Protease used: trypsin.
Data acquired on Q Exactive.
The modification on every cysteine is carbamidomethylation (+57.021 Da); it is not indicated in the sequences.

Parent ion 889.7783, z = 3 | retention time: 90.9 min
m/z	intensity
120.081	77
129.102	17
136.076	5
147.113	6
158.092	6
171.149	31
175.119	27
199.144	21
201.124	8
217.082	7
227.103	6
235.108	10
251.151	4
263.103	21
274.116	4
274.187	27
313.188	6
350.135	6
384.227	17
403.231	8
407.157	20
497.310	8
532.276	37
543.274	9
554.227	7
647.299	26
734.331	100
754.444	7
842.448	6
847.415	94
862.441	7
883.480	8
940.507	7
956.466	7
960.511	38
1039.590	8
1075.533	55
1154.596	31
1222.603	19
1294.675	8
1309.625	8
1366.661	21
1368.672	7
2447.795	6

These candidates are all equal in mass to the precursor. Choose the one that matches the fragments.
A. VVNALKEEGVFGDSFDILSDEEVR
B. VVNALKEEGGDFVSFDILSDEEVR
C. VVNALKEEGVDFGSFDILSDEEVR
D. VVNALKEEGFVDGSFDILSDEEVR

Chosen: C (VVNALKEEGVDFGSFDILSDEEVR). b and y ions matched: 19 for A, 18 for B, 21 for C and 19 for D.

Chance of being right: 99%
Assignments: imm F (120.081); y1-NH3+ (158.092); a2+ (171.149); y1+ (175.119); b2+ (199.144); int(LS) (201.124); int(SF) (235.108); int(DF) (263.103); y2+ (274.187); b3+ (313.188); int(SFD) (350.135); b4+ (384.227); y3+ (403.231); int(DFGS) (407.157); b5+ (497.310); y4+ (532.276); y5+ (647.299); y6+ (734.331); b7+ (754.444); y7+ (847.415); b8+ (883.480); b9+ (940.507); y8+ (960.511); b10+ (1039.590); y9+ (1075.533); b11+ (1154.596); y10+ (1222.603); y11+ (1309.625); y12+ (1366.661)